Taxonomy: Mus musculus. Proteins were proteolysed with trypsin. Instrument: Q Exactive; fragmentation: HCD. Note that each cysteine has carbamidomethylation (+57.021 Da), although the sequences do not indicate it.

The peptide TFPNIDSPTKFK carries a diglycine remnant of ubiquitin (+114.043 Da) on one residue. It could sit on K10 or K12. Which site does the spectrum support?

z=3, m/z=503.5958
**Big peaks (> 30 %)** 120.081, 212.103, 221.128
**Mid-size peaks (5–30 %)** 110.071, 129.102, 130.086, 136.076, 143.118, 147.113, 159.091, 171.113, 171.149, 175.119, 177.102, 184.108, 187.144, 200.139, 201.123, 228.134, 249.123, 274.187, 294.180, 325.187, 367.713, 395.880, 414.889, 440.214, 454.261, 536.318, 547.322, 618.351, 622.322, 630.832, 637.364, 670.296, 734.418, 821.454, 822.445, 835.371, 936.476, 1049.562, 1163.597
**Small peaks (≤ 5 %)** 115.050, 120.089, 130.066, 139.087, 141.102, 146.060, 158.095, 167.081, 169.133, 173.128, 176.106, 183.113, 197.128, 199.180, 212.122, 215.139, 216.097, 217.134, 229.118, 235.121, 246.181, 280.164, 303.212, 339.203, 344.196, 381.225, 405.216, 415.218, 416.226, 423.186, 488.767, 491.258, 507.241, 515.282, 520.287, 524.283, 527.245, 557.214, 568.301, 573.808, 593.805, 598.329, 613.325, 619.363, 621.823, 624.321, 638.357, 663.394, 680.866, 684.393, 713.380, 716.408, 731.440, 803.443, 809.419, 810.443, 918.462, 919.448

ion(s): y(1) at 147.113 and y(2) at 294.180 | fits: K10 | does not fit: K12. The site is K10, that is, TFPNIDSPTK[+114.0429]FK.

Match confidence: confident
Interpreted peaks: [(120.08, "immonium F"), (129.10, "y(1)-H2O"), (130.09, "y(1)-NH3"), (147.11, "y(1)"), (184.11, "PN-CO internal"), (200.14, "NI-CO internal"), (201.12, "ID-CO internal"), (212.10, "PN internal"), (221.13, "a(2)"), (228.13, "NI internal"), (229.12, "ID internal"), (249.12, "b(2)"), (294.18, "y(2)"), (325.19, "PNI internal"), (367.71, "y(5)^2"), (440.21, "PNID internal"), (491.26, "TK[+114.0429]F internal"), (527.25, "PNIDS internal"), (536.32, "y(3)"), (621.82, "y(10)-H2O^2"), (622.32, "y(10)-NH3^2"), (630.83, "y(10)^2"), (637.36, "y(4)"), (716.41, "y(5)-H2O"), (734.42, "y(5)"), (803.44, "y(6)-H2O"), (821.45, "y(6)"), (918.46, "y(7)-H2O"), (919.45, "y(7)-NH3"), (936.48, "y(7)"), (1049.56, "y(8)"), (1163.60, "y(9)")]